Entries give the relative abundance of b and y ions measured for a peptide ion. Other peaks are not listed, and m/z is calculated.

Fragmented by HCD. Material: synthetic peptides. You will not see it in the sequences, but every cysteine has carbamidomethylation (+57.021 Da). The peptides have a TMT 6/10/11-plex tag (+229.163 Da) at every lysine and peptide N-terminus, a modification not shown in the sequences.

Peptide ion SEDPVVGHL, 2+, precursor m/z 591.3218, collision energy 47
561.272|100 b3; 658.325|23 b4
269.161|20 y2; 446.245|19 b2
757.393|17 b5; 317.202|11 b1
326.182|7 y3; 856.461|3 b6
913.483|2 b7; 425.251|1 y4

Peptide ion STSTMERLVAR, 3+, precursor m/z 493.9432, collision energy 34
175.119|100 y1; 307.708|77 y5 2+
653.355|74 b10 2+; 606.330|70 b4
458.309|59 y4; 617.837|59 b9 2+
511.761|50 b7 2+; 345.224|33 y3
505.282|32 b3; 568.303|27 b8 2+
246.156|23 y2; 737.370|22 b5
582.314|16 y10 2+; 866.413|15 b6
418.250|13 b2; 372.230|10 y6 2+
531.790|10 y9 2+; 317.202|9 b1
437.750|7 y7 2+; 229.658|2 y4 2+
743.452|2 y6

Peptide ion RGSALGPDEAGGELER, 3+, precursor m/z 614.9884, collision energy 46
175.119|100 y1; 492.277|85 b8 2+
660.331|58 y6; 731.368|49 y7
601.362|38 b4; 417.246|33 y3
860.411|30 y8; 771.467|29 b6
975.438|21 y9; 301.185|20 b4 2+
530.325|20 b3; 556.799|20 b9 2+
386.237|19 b6 2+; 714.446|18 b5
265.666|17 b3 2+; 603.310|14 y5
983.547|14 b8; 357.727|13 b5 2+
304.162|12 y2; 434.764|9 b7 2+
222.150|7 b2 2+; 386.271|7 b1
620.828|7 b11 2+; 1129.512|6 y11
193.639|5 b1 2+; 546.288|5 y4
592.317|5 b10 2+; 649.339|5 b12 2+
1072.491|5 y10; 1112.590|3 b9
713.860|2 b13 2+; 1242.596|1 y12

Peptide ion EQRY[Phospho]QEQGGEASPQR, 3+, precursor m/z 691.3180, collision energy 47
175.119|100 y1; 487.262|56 y4
400.230|48 y3; 558.299|48 y5
801.385|48 y8; 359.213|46 b1
757.827|30 b10 2+; 929.444|22 y9
322.190|21 b3 2+; 693.306|20 b9 2+
572.255|17 b6 2+; 1058.486|15 y10
303.178|14 y2; 636.285|14 b7 2+
664.795|13 b8 2+; 507.734|11 b5 2+
443.705|9 b4 2+